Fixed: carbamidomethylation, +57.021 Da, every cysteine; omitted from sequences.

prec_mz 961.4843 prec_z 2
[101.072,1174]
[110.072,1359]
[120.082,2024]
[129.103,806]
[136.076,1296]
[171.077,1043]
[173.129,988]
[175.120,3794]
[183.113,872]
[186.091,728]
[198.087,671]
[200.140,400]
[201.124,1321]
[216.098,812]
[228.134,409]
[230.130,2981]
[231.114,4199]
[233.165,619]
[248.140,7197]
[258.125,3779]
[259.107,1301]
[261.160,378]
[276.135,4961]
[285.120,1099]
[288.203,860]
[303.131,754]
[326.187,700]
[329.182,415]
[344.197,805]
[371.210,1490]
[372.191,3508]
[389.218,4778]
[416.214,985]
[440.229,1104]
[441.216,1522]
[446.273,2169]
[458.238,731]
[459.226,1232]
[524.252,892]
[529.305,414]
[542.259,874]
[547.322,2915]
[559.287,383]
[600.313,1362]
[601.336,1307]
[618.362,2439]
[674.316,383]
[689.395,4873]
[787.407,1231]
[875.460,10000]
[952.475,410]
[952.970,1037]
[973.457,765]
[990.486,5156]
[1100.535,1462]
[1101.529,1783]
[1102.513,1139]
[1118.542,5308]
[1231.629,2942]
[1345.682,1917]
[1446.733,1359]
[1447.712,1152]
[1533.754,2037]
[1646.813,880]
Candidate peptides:
  QFLSTNLQDGEAATGTLR (prob. 99%)
Modifications: none
Chemical formula: C81H132N24O30
Error: -0.0 ppm
Intensity explained: 81%
Protein's organism: Neurospora crassa
Observed mass: 1920.954 Da
Order not shown by the fragments: Q1-F2, G10-E11, G15-T16
Identified fragments: 101.072 is a1, 120.082 is imm. F, 173.129 is internal LS-CO, 175.120 is y1, 183.113 is internal LS-H2O, 198.087 is internal TN-H2O, 200.140 is internal NL-CO, 201.124 is internal LS, 216.098 is internal TN, 228.134 is internal NL, 233.165 is internal FL-CO, 248.140 is a2, 258.125 is b2-H2O, 259.107 is b2-NH3, 261.160 is internal FL, 276.135 is b2, 285.120 is internal STN-H2O, 288.203 is y2, 303.131 is internal STN, 329.182 is internal TNL, 371.210 is b3-H2O, 372.191 is b3-NH3, 389.218 is b3, 416.214 is internal LSTN, 446.273 is y4, 458.238 is b4-H2O, 459.226 is b4-NH3, 529.305 is y5-H2O, 547.322 is y5, 559.287 is b5-H2O, 601.336 is y6-NH3, 618.362 is y6, 674.316 is b6-NH3, 689.395 is y7, 787.407 is b7-NH3, 875.460 is y9, 952.475 is parent-H2O²⁺, 952.970 is parent-NH3²⁺, 973.457 is y10-NH3, 990.486 is y10, 1100.535 is y11-H2O, 1101.529 is y11-NH3, 1118.542 is y11, 1231.629 is y12, 1345.682 is y13, 1446.733 is y14, 1533.754 is y15

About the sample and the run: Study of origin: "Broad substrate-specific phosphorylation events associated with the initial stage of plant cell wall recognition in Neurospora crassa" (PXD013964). The sample is from Neurospora crassa. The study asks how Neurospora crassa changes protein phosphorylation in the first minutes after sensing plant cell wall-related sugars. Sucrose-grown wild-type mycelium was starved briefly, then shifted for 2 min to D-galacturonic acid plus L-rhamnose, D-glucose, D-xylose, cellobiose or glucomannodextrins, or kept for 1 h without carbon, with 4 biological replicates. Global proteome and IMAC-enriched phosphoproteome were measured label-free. The sample: strain: FGSC 2489; genotype: wild type; medium: Vogel's salts, pre-grown on 2% sucrose; treatment: D-xylose; dose: 2 mM; time: 2 minute. Proteins were subjected to digestion with trypsin. The data come from Q Exactive.